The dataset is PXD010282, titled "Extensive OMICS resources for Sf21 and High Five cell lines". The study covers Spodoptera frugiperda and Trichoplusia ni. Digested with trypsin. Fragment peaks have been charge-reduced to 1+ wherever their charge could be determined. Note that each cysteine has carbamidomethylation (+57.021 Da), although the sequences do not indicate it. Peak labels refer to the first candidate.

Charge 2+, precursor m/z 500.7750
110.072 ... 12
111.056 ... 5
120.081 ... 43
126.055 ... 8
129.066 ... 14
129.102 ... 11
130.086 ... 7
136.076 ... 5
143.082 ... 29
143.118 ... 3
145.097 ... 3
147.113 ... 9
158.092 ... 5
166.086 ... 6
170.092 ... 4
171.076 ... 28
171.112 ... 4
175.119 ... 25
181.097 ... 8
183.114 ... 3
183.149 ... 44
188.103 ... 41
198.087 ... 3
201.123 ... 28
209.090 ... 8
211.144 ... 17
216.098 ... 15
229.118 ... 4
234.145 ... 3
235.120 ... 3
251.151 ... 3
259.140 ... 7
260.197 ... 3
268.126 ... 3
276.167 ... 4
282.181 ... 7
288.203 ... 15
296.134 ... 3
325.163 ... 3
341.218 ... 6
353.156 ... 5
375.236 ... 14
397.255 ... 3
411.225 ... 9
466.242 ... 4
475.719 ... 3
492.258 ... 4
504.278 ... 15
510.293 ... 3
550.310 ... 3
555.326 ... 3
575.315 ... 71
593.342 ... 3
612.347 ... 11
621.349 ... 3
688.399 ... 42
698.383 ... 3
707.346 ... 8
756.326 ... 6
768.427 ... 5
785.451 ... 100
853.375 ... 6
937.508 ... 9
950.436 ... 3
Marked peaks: 175.119 (y_1) | 276.167 (y_2) | 375.236 (y_3) | 504.278 (y_4) | 575.315 (y_5) | 688.399 (y_6) | 785.451 (y_7) | 216.098 (b_2) | 158.092 (y_1-NH3) | 259.140 (y_2-NH3) | 768.427 (y_7-NH3) | 198.087 (b_2-H2O) | 188.103 (a_2) | 492.258 (parent-NH3²⁺) | 183.114 (internal-VT-H2O) | 183.149 (internal-PL-CO) | 201.123 (internal-VT) | 211.144 (internal-PL) | 229.118 (internal-EV) | 282.181 (internal-PLA) | 411.225 (internal-PLAE) | 510.293 (internal-PLAEV)
Possible sequences:
1) NTPLAEVTR | almost certain, 99%
Error: +0.5 ppm | Explained intensity: 59% | Cleavages seen: 7 of 8 | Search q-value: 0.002 | Precursor neutral mass: 999.535 Da | Cleavage: one end was not made by the enzyme | Stretches of unproven order: N1-T2